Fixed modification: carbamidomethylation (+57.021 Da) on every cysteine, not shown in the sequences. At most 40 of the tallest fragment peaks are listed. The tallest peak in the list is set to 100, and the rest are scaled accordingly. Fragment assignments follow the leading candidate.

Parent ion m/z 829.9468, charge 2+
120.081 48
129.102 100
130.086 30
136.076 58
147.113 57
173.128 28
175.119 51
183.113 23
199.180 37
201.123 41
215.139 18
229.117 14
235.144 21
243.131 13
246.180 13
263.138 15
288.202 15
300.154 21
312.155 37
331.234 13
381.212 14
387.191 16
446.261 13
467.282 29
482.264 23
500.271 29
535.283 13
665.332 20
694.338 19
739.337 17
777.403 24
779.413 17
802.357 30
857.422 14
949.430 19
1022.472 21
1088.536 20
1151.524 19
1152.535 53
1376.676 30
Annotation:
129.102 y1-H2O
130.086 y1-NH3
147.113 y1
173.128 a2
183.113 b2-H2O
201.123 b2
246.180 y2
312.155 b3-H2O
1088.536 y9
Best candidate: VTELKLDENEELVK (prob. 90%)
PTMs: none
Formula: C72H123N17O27
Calculated monoisotopic mass: 1657.8774 Da
Error: +1.0 ppm
Matched intensity: 32%
Bond coverage: 4 of 13
Measured neutral mass: 1657.879 Da

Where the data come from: Derived from Schistosoma mansoni. Cleaved with trypsin.